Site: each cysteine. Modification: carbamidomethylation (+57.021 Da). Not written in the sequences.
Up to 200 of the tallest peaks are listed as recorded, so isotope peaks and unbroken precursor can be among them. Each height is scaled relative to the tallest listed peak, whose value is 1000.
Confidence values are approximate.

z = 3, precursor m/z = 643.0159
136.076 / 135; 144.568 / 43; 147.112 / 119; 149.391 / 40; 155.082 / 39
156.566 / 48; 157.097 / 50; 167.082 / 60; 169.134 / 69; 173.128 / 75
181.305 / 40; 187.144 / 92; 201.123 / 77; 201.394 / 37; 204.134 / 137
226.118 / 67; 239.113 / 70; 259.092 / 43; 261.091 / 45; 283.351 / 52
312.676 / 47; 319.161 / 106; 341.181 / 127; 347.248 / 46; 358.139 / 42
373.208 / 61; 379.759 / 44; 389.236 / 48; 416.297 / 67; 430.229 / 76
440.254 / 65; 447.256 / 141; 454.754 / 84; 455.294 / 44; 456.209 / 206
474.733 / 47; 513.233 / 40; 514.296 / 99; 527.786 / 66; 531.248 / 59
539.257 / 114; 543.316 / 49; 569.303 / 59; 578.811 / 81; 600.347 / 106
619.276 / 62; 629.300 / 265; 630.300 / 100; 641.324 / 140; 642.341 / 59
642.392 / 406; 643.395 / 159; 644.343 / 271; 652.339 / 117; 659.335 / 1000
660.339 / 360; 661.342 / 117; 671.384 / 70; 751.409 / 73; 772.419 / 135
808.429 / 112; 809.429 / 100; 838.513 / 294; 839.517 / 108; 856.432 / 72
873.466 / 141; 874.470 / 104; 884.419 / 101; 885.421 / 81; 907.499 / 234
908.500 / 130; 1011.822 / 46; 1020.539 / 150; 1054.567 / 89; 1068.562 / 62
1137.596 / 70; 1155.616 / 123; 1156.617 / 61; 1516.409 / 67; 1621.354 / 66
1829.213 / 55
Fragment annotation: y1 (147.112) | y2 (204.134) | y3 (319.161) | y4 (447.256) | y6 (659.335) | y7 (772.419) | y8 (873.466) | y9 (1020.539) | b5 (539.257) | b6 (652.339) | b7 (751.409) | b8 (808.429) | b9 (907.499) | b10 (1054.567) | b10++ (527.786) | b11 (1155.616) | y4-NH3 (430.229) | y6-H2O (641.324) | y8-NH3 (856.432) | b2-H2O (226.118) | b11-H2O (1137.596) | b11-H2O++ (569.303) | internal VG (157.097) | internal HT (239.113) | internal PDK (341.181) | internal PDKD (456.209) | internal PDKDG (513.233) | y6 13C (660.339) | y6 13C2 (661.342) | b8 13C (809.429) | y8 13C (874.470) | b9 13C (908.500) | b11 13C (1156.617)
Best hit: KDGHTIVGVFTIPDKDGK (99%)
PTMs: none | Mass error: +2.5 ppm | Share of listed intensity explained: 53% | Measured neutral mass: 1926.026 Da

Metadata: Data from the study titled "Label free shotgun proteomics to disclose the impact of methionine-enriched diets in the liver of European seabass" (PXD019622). Sample species: Dicentrarchus labrax. The sample: material: liver; time: 85 days of feeding. Enzyme used for proteolysis: trypsin. Instrument | Q Exactive.